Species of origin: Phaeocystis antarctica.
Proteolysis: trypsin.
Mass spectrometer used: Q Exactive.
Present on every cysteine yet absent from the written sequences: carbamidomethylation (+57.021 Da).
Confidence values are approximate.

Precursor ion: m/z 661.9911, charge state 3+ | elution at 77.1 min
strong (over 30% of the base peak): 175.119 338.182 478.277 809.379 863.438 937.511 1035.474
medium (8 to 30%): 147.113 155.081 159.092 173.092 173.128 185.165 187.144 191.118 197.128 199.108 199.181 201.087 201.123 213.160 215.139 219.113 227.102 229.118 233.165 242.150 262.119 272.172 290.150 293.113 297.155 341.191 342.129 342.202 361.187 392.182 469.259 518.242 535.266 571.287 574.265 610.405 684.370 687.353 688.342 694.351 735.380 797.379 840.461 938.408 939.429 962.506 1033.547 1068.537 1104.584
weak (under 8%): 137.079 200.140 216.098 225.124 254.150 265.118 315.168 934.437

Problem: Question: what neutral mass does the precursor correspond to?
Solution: 1982.951 Da, found by subtracting 1.00728 from the m/z and multiplying the difference by 3.

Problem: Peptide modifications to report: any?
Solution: Nope.

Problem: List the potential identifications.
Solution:
- LQGGSMIYVPEDTDGFVR, 99%

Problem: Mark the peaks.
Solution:
m/z 175.119: y1
m/z 225.124: b2-NH3
m/z 242.150: b2
m/z 297.155: y5++
m/z 338.182: b4-H2O
m/z 342.129: internal PED
m/z 478.277: y4
m/z 518.242: y9++
m/z 574.265: b6
m/z 687.353: b7
m/z 694.351: y6
m/z 809.379: y7
m/z 1035.474: y9

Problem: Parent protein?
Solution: CobW C-terminal domain-containing protein (PANT1444_LOCUS19898, A0A7S0NEY4), residues 249 to 266.

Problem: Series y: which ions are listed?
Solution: y1, y4, y5, y6, y7 and y9.

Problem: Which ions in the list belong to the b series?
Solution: b2, b6 and b7.